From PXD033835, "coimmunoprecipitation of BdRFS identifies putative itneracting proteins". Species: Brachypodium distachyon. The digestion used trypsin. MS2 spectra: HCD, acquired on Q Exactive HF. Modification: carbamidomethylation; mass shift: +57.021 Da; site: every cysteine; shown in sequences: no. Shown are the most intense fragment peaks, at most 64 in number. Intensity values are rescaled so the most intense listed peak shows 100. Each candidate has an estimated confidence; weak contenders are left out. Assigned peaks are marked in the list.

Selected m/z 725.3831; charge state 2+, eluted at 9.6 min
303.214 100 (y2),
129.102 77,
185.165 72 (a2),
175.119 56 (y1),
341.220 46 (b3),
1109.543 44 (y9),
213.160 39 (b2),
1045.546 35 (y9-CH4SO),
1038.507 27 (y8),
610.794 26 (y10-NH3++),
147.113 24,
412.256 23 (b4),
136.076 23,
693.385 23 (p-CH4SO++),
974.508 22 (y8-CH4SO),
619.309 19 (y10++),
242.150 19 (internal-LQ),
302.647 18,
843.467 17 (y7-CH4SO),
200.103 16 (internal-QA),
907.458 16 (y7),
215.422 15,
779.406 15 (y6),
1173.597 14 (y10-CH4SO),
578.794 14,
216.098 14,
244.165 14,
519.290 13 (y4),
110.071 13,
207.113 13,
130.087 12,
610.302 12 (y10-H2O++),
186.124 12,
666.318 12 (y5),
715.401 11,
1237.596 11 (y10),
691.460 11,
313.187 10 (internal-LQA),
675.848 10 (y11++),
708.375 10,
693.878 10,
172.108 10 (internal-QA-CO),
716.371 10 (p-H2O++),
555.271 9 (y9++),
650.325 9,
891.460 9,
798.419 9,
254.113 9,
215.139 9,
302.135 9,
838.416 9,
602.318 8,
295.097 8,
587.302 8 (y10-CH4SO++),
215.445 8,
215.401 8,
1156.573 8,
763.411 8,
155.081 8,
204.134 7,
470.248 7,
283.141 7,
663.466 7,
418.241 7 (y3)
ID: VLQAMQLM[Oxidation]TDKR
Reliability: more likely than not
Other candidates: VLQAM[Oxidation]QLMTDKR - less likely
Same sequence; the site is what is uncertain.
Taxon: Brachypodium distachyon